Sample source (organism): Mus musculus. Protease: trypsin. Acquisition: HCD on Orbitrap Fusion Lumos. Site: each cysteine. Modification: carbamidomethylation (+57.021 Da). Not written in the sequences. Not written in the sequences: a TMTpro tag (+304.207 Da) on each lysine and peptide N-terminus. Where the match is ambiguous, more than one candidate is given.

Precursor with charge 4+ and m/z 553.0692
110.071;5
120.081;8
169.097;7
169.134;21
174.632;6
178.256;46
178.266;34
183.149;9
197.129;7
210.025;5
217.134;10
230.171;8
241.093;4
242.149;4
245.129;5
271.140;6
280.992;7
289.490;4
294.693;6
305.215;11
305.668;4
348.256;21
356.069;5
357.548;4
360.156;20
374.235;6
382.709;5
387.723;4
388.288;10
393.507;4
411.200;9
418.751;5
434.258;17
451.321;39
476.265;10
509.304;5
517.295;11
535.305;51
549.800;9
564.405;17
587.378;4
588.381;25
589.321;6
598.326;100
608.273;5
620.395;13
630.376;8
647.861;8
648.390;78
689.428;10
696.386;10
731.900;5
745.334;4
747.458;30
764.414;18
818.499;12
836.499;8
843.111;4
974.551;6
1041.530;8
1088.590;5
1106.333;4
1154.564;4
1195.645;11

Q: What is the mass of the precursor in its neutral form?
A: 2208.248 Da, which is the difference m/z − 1.00728 multiplied by 4.

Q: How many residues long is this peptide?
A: 14 amino acid residues.

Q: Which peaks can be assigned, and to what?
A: 451.321: y1 +K; 588.381: y2 +H; 294.693: y2++; 689.428: y3 +T; 836.499: y4 +F; 418.751: y4++; 476.265: y5++ +D; 549.800: y6++ +F; 1195.645: y7 +P; 598.326: y7++; 647.861: y8++ +V; 696.386: y9++ +P; 731.900: y10++ +A; 434.258: b1 +E; 535.305: b2 +T; 648.390: b3 +I; 747.458: b4 +V; 818.499: b5 +A; 589.321: y7-H2O++; 517.295: b2-H2O; 630.376: b3-H2O; 620.395: a3; 169.097: internal AP; 169.134: internal PV-CO; 197.129: internal PV; 217.134: internal PF-CO; 245.129: internal PF; 360.156: internal PFD; 608.273: internal PFDFT; 745.334: internal PFDFTH; 110.071: immonium H; 120.081: immonium F; 305.215: intact tag

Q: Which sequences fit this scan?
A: ETIVAPVPFDFTHK
Confidence in the match: 0.99

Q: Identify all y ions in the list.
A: y1, y2, y3, y4, y5, y6, y7, y8, y9 and y10.

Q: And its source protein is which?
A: Elongation factor G, mitochondrial (Gfm1, Q8K0D5), residues 527 to 540.

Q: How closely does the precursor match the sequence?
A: m/z (calc) = 553.0683; error = +1.7 ppm.